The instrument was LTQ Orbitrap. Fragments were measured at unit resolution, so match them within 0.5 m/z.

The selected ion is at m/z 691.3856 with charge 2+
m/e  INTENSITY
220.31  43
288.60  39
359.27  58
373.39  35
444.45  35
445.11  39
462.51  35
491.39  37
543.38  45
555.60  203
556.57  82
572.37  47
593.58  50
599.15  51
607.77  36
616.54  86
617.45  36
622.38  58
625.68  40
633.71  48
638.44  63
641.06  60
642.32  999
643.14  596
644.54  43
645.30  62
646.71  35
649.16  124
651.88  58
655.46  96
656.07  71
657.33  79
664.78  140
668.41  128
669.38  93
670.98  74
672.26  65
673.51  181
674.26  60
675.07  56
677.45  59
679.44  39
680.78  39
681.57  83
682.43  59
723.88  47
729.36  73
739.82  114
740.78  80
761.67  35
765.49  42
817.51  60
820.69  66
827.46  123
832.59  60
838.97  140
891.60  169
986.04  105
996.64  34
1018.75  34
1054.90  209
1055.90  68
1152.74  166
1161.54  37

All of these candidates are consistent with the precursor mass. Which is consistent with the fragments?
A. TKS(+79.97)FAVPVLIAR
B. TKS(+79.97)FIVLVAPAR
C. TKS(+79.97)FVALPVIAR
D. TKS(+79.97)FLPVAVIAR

Final answer: C, TKS(+79.97)FVALPVIAR.

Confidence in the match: 0.95
Peaks accounted for:
* 359.27 = y(3)
* 555.60 = y(5)
* 556.57 = y(5) M+1
* 616.54 = b(6)-98
* 617.45 = b(6)-98 M+1
* 641.06 = y(11)^2
* 642.32 = precursor-98^2
* 668.41 = y(6)
* 739.82 = y(7)
* 827.46 = b(7)
* 838.97 = y(8)
* 986.04 = y(9)
* 1054.90 = y(10)-98
* 1055.90 = y(10)-98 M+1
* 1152.74 = y(10)